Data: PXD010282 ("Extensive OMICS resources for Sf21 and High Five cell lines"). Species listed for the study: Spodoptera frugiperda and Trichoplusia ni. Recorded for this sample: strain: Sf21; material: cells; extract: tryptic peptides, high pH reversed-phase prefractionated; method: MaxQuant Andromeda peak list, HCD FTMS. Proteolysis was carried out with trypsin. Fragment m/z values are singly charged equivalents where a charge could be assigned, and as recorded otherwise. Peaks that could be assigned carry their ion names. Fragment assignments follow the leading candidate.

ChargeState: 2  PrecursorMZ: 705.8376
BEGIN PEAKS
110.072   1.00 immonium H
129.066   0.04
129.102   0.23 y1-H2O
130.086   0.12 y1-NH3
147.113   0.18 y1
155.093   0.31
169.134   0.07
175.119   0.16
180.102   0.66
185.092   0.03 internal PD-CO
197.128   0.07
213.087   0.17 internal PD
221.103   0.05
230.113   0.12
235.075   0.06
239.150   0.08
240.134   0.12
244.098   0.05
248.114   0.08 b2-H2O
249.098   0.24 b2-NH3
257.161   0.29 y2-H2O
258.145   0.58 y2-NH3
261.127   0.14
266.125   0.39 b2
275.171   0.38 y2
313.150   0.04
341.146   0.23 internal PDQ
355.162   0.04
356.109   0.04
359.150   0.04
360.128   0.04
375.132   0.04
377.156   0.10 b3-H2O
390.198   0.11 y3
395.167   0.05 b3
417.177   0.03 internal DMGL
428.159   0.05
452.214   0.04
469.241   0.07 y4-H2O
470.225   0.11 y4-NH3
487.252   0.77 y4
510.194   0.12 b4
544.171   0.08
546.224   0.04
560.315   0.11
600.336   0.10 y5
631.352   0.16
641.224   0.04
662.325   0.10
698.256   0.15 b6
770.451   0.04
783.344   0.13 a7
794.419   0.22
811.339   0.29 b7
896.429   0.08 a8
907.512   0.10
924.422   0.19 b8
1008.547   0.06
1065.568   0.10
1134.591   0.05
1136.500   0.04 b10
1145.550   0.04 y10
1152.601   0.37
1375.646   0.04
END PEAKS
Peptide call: HQEDMGLLPDQK (99%)
Modified residues: none | Calculated monoisotopic mass: 1409.6609 Da | Share of listed intensity explained: 63% | Backbone bonds with an ion: 9 of 11 | Neutral mass: 1409.661 Da